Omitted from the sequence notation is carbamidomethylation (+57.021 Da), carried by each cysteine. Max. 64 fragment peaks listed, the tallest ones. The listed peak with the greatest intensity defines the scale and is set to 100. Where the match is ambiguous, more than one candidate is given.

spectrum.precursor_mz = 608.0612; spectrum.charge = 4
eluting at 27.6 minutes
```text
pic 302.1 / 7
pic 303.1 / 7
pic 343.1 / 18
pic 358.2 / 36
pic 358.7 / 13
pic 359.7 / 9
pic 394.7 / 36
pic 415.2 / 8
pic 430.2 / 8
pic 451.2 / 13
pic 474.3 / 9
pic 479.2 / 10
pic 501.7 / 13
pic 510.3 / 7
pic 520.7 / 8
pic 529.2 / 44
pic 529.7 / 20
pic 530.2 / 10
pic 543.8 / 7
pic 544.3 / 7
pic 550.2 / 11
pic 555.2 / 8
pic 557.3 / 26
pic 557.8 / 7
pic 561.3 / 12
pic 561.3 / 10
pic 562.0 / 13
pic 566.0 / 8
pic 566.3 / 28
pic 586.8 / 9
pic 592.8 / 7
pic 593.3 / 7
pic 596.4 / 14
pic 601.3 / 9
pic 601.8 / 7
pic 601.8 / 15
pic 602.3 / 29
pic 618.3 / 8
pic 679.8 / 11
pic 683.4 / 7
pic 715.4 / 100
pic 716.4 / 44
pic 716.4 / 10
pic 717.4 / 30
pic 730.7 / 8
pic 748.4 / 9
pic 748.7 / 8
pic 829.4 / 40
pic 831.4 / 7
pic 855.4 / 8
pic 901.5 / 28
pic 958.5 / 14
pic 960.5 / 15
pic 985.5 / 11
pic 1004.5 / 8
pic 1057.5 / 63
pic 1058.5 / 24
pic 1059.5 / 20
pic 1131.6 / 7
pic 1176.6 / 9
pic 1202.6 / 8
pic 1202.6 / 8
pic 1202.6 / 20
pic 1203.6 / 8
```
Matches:
- VAPEDHPVLLTEAPMNPK[+114.0429]SNR [90%]
Modifications: a diglycine remnant of ubiquitin on K18 | Formula: C104H169N31O34S | Monoisotopic mass: 2428.2169 Da | Mass error: -0.5 ppm | Intensity explained: 42% | Bonds covered: 9 of 20 | Protein: Actin (O65204) | Observed mass: 2428.216 Da | Stretches of unproven order: V1-P7, V8-L9, E12-A13, K18-R21
Interpreted peaks:
y5++ or y3-H2O	358.2
y6++	415.2
y13+++ or y8++	529.2
y14+++	562.0
b11++	586.8
y4-NH3	601.3
y4	618.3
y11++	679.8
y5	715.4
y5 M+1	716.4
y6	829.4
b9	958.5
y7	960.5
y8	1057.5
y8 M+1	1058.5

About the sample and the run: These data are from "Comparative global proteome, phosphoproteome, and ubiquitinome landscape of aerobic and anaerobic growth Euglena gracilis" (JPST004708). Derived from Euglena gracilis. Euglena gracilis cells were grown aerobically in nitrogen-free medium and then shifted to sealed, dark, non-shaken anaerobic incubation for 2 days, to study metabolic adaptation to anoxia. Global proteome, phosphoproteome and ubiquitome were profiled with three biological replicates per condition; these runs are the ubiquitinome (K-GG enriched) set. Sample conditions: strain: NIES-48; material: cells; treatment: anaerobic (sealed, dark, no shaking, 2 days); medium: nitrogen-free modified Cramer-Myers medium pH 3.5; extract: K-epsilon-GG ubiquitin remnant peptide enrichment; method: timsTOF HT, 60 min gradient, DDA. Digestion of the proteins employed trypsin. Fragment tolerance: 0.5 m/z.